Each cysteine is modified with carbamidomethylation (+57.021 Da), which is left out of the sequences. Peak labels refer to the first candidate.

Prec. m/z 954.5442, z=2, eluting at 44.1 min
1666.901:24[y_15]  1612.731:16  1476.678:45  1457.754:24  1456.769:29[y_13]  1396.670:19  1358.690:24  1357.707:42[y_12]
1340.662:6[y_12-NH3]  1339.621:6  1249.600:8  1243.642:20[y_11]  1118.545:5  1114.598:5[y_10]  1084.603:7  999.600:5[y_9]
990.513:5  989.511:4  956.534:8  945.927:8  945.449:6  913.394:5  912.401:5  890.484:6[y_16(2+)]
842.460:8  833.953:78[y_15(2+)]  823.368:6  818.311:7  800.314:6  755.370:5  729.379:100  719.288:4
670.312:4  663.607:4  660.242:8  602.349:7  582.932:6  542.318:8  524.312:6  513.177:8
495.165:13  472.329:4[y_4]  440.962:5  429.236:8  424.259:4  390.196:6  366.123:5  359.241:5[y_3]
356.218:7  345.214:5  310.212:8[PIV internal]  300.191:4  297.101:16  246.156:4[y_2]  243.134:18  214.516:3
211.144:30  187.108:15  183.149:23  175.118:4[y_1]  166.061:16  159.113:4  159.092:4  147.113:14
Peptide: KLPIVNEDDELVAIIAR - secure, 99%
Mods: none | Elemental formula: C85H146N22O27 | Mass error: +0.6 ppm | Matched intensity: 29% | Backbone bonds with an ion: 11 of 16 | From protein: Inosine-5'-monophosphate dehydrogenase 2 (IMPDH2, P12268) | Location: 208-224 | Observed mass: 1907.074 Da | Order taken from the database: P3-I4, D9-A13

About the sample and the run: The sample was obtained from Homo sapiens. The sample: run type: fraction series; strain: Hep3B; material: cells; health: hepatocellular carcinoma; method: Q Exactive, data-dependent LC-MS/MS; fraction: fraction 8. MS/MS fragmentation: HCD.